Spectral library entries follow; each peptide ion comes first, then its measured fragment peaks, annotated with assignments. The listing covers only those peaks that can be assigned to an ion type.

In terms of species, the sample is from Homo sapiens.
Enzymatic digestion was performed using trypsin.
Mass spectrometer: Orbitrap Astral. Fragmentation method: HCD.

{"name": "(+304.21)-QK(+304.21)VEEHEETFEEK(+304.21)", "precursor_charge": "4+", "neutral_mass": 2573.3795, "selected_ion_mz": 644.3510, "mz": [110.071, 120.080, 267.108, 433.288, 451.320, 453.935, 482.826, 496.946, 539.962, 547.344, 580.363, 611.864, 639.852, 676.833, 680.393, 691.391, 709.406, 736.414, 744.915, 809.425, 856.472, 957.518, 1068.553, 1086.569, 1093.688], "RelativeIntensity": [98, 10, 16, 23, 46, 61, 26, 43, 40, 23, 36, 100, 25, 8, 7, 7, 34, 9, 25, 21, 17, 22, 12, 11, 7], "assignment": ["imm(H)", "imm(F)", "int. EH", "b2++", "y1", "b6+++", "b3++", "b7+++", "b8+++", "b4++", "y2", "b5++", "prec-H2O++++", "y8++", "b6++", "y3-H2O", "y3", "b7-NH3++", "b7++", "b8++", "y4", "y5", "y6-H2O", "y6", "b4"]}
Probability: 99%

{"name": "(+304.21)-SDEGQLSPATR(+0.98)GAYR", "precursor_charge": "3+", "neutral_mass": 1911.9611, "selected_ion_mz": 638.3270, "mz": [136.076, 175.120, 389.697, 392.248, 438.218, 446.732, 466.241, 507.274, 608.320, 636.311, 693.343, 724.369, 778.385, 793.405, 803.379, 821.393, 875.437, 892.458, 979.499, 1003.496, 1021.515], "RelativeIntensity": [10, 25, 7, 7, 7, 32, 37, 60, 24, 61, 42, 17, 7, 6, 11, 100, 27, 52, 17, 17, 8], "assignment": ["imm(Y)", "y1", "y7-NH3++", "b1", "y8-NH3++", "y8++", "y4", "b2", "a3", "b3", "b4", "y6", "y7-NH3", "a5", "b5-H2O", "b5", "y8-NH3", "y8", "y9", "b7-H2O", "b7"]}
Probability: 90%